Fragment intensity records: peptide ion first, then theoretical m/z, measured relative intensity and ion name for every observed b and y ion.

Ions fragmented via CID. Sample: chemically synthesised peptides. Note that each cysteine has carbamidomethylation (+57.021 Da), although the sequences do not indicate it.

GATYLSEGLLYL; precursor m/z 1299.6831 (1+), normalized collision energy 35
m/z 506.261 (I=0.01) b5
m/z 707.397 (I=0.03) y6
m/z 722.336 (I=0.03) b7
m/z 779.357 (I=0.02) b8
m/z 794.429 (I=0.04) y7
m/z 892.441 (I=0.26) b9
m/z 907.513 (I=0.01) y8
m/z 1005.525 (I=0.67) b10
m/z 1070.577 (I=0.02) y9
m/z 1168.589 (I=1.00) b11

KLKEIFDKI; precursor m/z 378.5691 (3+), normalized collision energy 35
m/z 132.102 (I=0.08) y1
m/z 260.197 (I=0.08) y2
m/z 261.650 (I=0.17) y4^2
m/z 306.708 (I=0.17) b5^2
m/z 437.755 (I=0.08) b7^2
m/z 446.761 (I=0.08) y7^2
m/z 501.803 (I=1.00) b8^2
m/z 503.303 (I=0.83) y8^2
m/z 522.292 (I=0.42) y4

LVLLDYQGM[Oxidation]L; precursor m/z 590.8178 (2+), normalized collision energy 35
m/z 213.160 (I=0.17) b2
m/z 279.137 (I=0.13) y2
m/z 326.244 (I=0.37) b3
m/z 336.159 (I=0.50) y3
m/z 439.328 (I=0.50) b4
m/z 464.217 (I=0.53) y4
m/z 554.355 (I=1.00) b5
m/z 627.281 (I=0.77) y5
m/z 717.418 (I=0.57) b6
m/z 742.308 (I=0.97) y6
m/z 845.477 (I=0.57) b7
m/z 855.392 (I=0.30) y7
m/z 902.498 (I=0.13) b8
m/z 968.476 (I=0.20) y8
m/z 1049.534 (I=0.70) b9

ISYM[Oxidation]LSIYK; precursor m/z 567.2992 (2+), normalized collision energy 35
m/z 201.123 (I=0.15) b2
m/z 310.176 (I=0.19) y2
m/z 364.187 (I=0.02) b3
m/z 423.260 (I=0.12) y3
m/z 467.241 (I=1.00) y7^2
m/z 510.292 (I=0.39) y4
m/z 511.222 (I=0.28) b4
m/z 623.376 (I=0.23) y5
m/z 624.306 (I=0.19) b5
m/z 711.338 (I=0.05) b6
m/z 770.412 (I=0.25) y6
m/z 824.422 (I=0.06) b7
m/z 933.475 (I=0.79) y7
m/z 987.486 (I=0.06) b8
m/z 1020.507 (I=0.48) y8

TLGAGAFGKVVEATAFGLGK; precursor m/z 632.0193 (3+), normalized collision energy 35
m/z 187.624 (I=0.07) y4^2
m/z 204.134 (I=0.03) y2
m/z 215.139 (I=0.08) b2
m/z 261.158 (I=0.16) y5^2
m/z 272.160 (I=0.03) b3
m/z 317.218 (I=0.02) y3
m/z 343.198 (I=0.04) b4
m/z 374.240 (I=0.23) y4
m/z 382.719 (I=0.02) y8^2
m/z 402.224 (I=0.01) b9^2
m/z 447.240 (I=0.02) y9^2
m/z 451.758 (I=0.07) b10^2
m/z 471.256 (I=0.03) b6
m/z 496.774 (I=0.04) y10^2
m/z 501.293 (I=0.10) b11^2
m/z 521.308 (I=0.24) y5
m/z 565.814 (I=0.18) b12^2
m/z 592.345 (I=0.20) y6
m/z 601.332 (I=0.15) b13^2
m/z 610.356 (I=0.02) y12^2
m/z 618.325 (I=0.03) b7
m/z 638.867 (I=0.01) y13^2
m/z 651.856 (I=0.03) b14^2
m/z 687.375 (I=0.10) b15^2
m/z 693.393 (I=0.19) y7
m/z 712.401 (I=0.12) y14^2
m/z 747.919 (I=0.04) y15^2
m/z 760.909 (I=0.51) b16^2
m/z 764.430 (I=0.14) y8
m/z 776.430 (I=0.25) y16^2
m/z 789.420 (I=0.06) b17^2
m/z 803.441 (I=0.04) b9
m/z 811.949 (I=0.04) y17^2
m/z 840.459 (I=1.00) y18^2
m/z 845.962 (I=0.14) b18^2
m/z 874.473 (I=0.05) b19^2
m/z 893.473 (I=0.16) y9
m/z 902.509 (I=0.10) b10
m/z 992.541 (I=0.02) y10
m/z 1001.578 (I=0.05) b11

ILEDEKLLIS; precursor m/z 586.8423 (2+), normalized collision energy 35
m/z 219.134 (I=0.14) y2
m/z 227.175 (I=0.39) b2
m/z 332.218 (I=0.02) y3
m/z 356.218 (I=0.14) b3
m/z 421.237 (I=0.07) b7^2
m/z 445.302 (I=0.04) y4
m/z 471.245 (I=0.12) b4
m/z 473.758 (I=0.05) y8^2
m/z 477.779 (I=0.32) b8^2
m/z 530.300 (I=0.16) y9^2
m/z 534.321 (I=0.63) b9^2
m/z 573.397 (I=0.05) y5
m/z 600.288 (I=0.42) b5
m/z 702.440 (I=0.12) y6
m/z 728.383 (I=0.09) b6
m/z 817.467 (I=0.28) y7
m/z 841.467 (I=0.23) b7
m/z 946.509 (I=0.95) y8
m/z 954.551 (I=1.00) b8
m/z 1059.593 (I=0.09) y9
m/z 1067.635 (I=0.14) b9

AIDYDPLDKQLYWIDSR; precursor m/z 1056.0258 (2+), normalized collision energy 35
m/z 377.178 (I=0.04) y3
m/z 490.262 (I=0.05) y4
m/z 578.246 (I=0.12) b5
m/z 604.825 (I=0.03) y9^2
m/z 662.338 (I=0.03) y10^2
m/z 675.298 (I=0.02) b6
m/z 676.341 (I=0.28) y5
m/z 718.359 (I=0.02) b12^2
m/z 718.880 (I=0.02) y11^2
m/z 767.407 (I=1.00) y12^2
m/z 788.383 (I=0.04) b7
m/z 824.920 (I=0.08) y13^2
m/z 839.405 (I=0.27) y6
m/z 867.940 (I=0.01) b14^2
m/z 903.409 (I=0.16) b8
m/z 906.452 (I=0.40) y14^2
m/z 925.454 (I=0.02) b15^2
m/z 952.489 (I=0.20) y7
m/z 963.965 (I=0.20) y15^2
m/z 968.970 (I=0.01) b16^2
m/z 1020.507 (I=0.05) y16^2
m/z 1031.504 (I=0.03) b9
m/z 1080.547 (I=0.22) y8
m/z 1159.563 (I=0.07) b10
m/z 1208.642 (I=0.49) y9
m/z 1272.647 (I=0.17) b11
m/z 1323.669 (I=0.14) y10
m/z 1435.710 (I=0.09) b12
m/z 1436.753 (I=0.10) y11
m/z 1533.806 (I=0.48) y12
m/z 1621.790 (I=0.02) b13
m/z 1648.833 (I=0.04) y13
m/z 1734.874 (I=0.03) b14
m/z 1849.901 (I=0.20) b15

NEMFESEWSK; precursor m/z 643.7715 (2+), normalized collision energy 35
m/z 234.145 (I=0.06) y2
m/z 244.093 (I=0.32) b2
m/z 375.133 (I=0.38) b3
m/z 420.224 (I=0.12) y3
m/z 456.709 (I=0.02) y7^2
m/z 522.202 (I=0.22) b4
m/z 549.267 (I=0.09) y4
m/z 586.750 (I=0.04) y9^2
m/z 636.299 (I=0.35) y5
m/z 651.244 (I=0.06) b5
m/z 738.276 (I=0.04) b6
m/z 765.341 (I=0.47) y6
m/z 867.319 (I=0.06) b7
m/z 912.410 (I=1.00) y7
m/z 1043.450 (I=0.95) y8
m/z 1053.398 (I=0.10) b8
m/z 1140.430 (I=0.05) b9

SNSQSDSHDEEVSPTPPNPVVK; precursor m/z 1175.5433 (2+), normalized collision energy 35
m/z 442.302 (I=0.12) y4
m/z 556.345 (I=0.01) y5
m/z 619.232 (I=0.02) b6
m/z 653.398 (I=0.07) y6
m/z 706.264 (I=0.01) b7
m/z 750.451 (I=0.84) y7
m/z 800.822 (I=0.02) b15^2
m/z 843.323 (I=0.10) b8
m/z 851.499 (I=0.06) y8
m/z 866.431 (I=0.06) y16^2
m/z 923.945 (I=0.03) y17^2
m/z 948.551 (I=0.52) y9
m/z 954.896 (I=0.01) b18^2
m/z 958.350 (I=0.24) b9
m/z 967.461 (I=0.05) y18^2
m/z 1003.422 (I=0.04) b19^2
m/z 1031.490 (I=0.03) y19^2
m/z 1035.583 (I=1.00) y10
m/z 1052.956 (I=0.05) b20^2
m/z 1075.006 (I=0.21) y20^2
m/z 1087.392 (I=0.18) b10
m/z 1102.491 (I=0.11) b21^2
m/z 1134.652 (I=0.21) y11
m/z 1216.435 (I=0.27) b11
m/z 1263.694 (I=0.16) y12
m/z 1315.503 (I=0.83) b12
m/z 1392.737 (I=0.22) y13
m/z 1402.535 (I=0.40) b13
m/z 1499.588 (I=0.02) b14
m/z 1507.764 (I=0.22) y14
m/z 1600.636 (I=0.49) b15
m/z 1644.823 (I=0.13) y15
m/z 1697.688 (I=0.02) b16
m/z 1731.855 (I=0.18) y16
m/z 1846.882 (I=0.04) y17
m/z 1908.784 (I=0.17) b18
m/z 1933.914 (I=0.04) y18

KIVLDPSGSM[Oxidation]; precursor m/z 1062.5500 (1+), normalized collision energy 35
m/z 310.107 (I=0.02) y3
m/z 341.255 (I=0.02) b3
m/z 397.139 (I=0.02) y4
m/z 454.339 (I=0.03) b4
m/z 494.192 (I=0.90) y5
m/z 569.366 (I=1.00) b5
m/z 609.218 (I=0.18) y6
m/z 666.419 (I=0.01) b6
m/z 722.303 (I=0.10) y7
m/z 753.451 (I=0.09) b7
m/z 810.472 (I=0.11) b8
m/z 821.371 (I=0.09) y8
m/z 897.504 (I=0.53) b9
m/z 934.455 (I=0.05) y9